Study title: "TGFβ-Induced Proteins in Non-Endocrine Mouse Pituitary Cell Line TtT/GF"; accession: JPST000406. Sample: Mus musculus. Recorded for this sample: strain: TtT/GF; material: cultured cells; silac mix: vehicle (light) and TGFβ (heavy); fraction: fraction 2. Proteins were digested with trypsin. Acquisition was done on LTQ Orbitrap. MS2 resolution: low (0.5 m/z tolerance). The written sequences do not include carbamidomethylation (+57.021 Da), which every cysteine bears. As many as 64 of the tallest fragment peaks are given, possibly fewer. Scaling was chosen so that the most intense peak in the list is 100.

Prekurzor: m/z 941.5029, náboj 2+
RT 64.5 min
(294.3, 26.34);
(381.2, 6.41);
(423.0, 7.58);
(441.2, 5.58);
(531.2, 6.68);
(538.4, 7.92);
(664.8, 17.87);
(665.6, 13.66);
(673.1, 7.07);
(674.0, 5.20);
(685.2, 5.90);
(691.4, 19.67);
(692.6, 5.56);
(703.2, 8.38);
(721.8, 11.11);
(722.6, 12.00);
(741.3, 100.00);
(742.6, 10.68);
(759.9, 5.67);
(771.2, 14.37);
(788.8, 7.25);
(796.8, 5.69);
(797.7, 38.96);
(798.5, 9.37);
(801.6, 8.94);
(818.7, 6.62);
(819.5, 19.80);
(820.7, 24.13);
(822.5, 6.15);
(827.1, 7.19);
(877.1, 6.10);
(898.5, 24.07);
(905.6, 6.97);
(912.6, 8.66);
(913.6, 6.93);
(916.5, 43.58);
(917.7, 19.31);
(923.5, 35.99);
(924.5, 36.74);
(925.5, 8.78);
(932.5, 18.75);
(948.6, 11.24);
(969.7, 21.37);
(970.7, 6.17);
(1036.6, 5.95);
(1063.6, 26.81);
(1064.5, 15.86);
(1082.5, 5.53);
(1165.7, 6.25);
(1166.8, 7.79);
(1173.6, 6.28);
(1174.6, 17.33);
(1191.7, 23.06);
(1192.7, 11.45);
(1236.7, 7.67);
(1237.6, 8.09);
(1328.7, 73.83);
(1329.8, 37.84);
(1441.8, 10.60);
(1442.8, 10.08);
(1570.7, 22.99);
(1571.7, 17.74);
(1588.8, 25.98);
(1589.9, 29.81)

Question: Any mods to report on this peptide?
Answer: Yes, list a heavy SILAC label on R16.

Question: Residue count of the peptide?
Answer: Residues: 16.

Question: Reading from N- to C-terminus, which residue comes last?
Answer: R, that is, arginine.

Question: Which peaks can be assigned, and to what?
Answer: {"294.3": "y2 +IR(+6)", "538.4": "y4 +ED", "722.6": "y6 +AL", "948.6": "y8 +PE", "1063.6": "y9 +D", "1191.7": "y10 +Q", "1328.7": "y11 +H", "1441.8": "y12 +I", "721.8": "y12^2", "771.2": "y13^2 +V", "820.7": "y14^2 +V", "877.1": "y15^2 +I", "441.2": "b4", "691.4": "b6 +IH", "819.5": "b7 +Q", "1588.8": "b14", "1173.6": "y10-H2O", "1174.6": "y10-NH3", "801.6": "b7-H2O", "916.5": "b8-H2O", "1570.7": "b14-H2O", "932.5": "parent-H2O^2", "692.6": "b6 M+1", "917.7": "b8-H2O M+1", "1064.5": "y9 M+1", "1192.7": "y10 M+1", "1329.8": "y11 M+1", "1442.8": "y12 M+1", "1571.7": "b14-H2O M+1", "1589.9": "b14 M+1"}

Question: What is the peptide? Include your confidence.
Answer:
* EIVVIHQDPEALEDIR(+6) (99%)

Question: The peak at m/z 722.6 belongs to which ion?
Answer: m/z 722.6 is due to y6, that is, the last 6 residues (ALEDIR), charge 1+.